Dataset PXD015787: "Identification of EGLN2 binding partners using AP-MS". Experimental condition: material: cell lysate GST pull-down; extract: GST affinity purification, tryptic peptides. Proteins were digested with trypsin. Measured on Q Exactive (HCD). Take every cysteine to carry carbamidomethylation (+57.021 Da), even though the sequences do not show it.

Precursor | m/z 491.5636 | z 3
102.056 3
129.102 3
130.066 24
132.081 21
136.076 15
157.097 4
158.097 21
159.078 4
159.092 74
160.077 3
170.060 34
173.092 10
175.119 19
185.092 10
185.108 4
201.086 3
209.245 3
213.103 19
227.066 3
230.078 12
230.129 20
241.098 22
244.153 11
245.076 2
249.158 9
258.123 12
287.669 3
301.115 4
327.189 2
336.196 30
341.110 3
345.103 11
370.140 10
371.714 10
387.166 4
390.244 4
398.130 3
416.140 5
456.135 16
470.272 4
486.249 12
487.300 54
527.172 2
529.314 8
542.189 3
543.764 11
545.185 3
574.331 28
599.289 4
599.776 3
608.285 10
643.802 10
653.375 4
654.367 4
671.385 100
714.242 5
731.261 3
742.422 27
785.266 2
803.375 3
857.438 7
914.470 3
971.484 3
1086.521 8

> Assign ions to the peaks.
y1 +R at 175.119, y3 +SK at 390.244, y4 +P at 487.300, y4++ at 244.153, y5 +S at 574.331, y5++ at 287.669, y6 +P at 671.385, y6++ at 336.196, y7 +A at 742.422, y7++ at 371.714, y8 +D at 857.438, y9 +G at 914.470, y10 +G at 971.484, y10++ at 486.249, y11 +D at 1086.521, y11++ at 543.764, y12++ +E at 608.285, y13++ +A at 643.802, b2 +WA at 258.123, b3 +E at 387.166, b7 at 731.261, y4-NH3 at 470.272, y6-H2O at 653.375, y6-H2O++ at 327.189, y12-NH3++ at 599.776, a2 at 230.129, PS-CO internal at 157.097, AE-CO internal at 173.092, PS internal at 185.092, AE internal at 201.086, ED-H2O internal at 227.066, DGG internal at 230.078, ED internal at 245.076, GGDA internal at 301.115, DGGD internal at 345.103, imm. E at 102.056, imm. W at 159.092

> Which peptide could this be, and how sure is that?
#1 WAEDGGDAPSPSKR	0.99